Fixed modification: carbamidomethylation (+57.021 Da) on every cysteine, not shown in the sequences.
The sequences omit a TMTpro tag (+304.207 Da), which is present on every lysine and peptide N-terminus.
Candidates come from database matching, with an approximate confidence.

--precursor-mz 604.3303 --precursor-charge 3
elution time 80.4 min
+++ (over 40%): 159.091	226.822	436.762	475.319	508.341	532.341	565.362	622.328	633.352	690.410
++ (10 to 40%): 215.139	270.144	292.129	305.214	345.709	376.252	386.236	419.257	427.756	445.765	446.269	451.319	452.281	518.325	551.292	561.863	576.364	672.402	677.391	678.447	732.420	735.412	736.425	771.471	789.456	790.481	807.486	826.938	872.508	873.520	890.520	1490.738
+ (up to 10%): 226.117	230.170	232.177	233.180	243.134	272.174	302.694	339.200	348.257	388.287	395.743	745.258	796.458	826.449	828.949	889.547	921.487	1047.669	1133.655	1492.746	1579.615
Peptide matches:
* NVDVGTWIAGVGYR [99%]
PTMs: only the fixed ones; Monoisotopic mass: 1809.9698 Da; Error: -0.4 ppm; Share of listed intensity explained: 20%; Backbone bonds with an ion: 8 of 13; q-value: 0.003; Neutral mass: 1809.969 Da; Residues the ladder does not order: G5-T6, G10-R14
Assignments: 159.091 -> imm W | 305.214 -> cleaved tag | 419.257 -> b_1 | 518.325 -> b_2 | 551.292 -> y_5 | 622.328 -> y_6 | 633.352 -> b_3 | 732.420 -> b_4 | 735.412 -> y_7 | 921.487 -> y_8
Apparently also in the isolation window: NLASVTLELGGK (3+, m/z 604.04): 451.319 -> y_1 | 508.341 -> y_2 | 532.341 -> b_2 | 565.362 -> y_3 | 678.447 -> y_4 | 690.410 -> b_4 | 807.486 -> y_5 | 890.520 -> b_6

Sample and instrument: Digestion protease: trypsin. Note that the instrument was Orbitrap Fusion Lumos.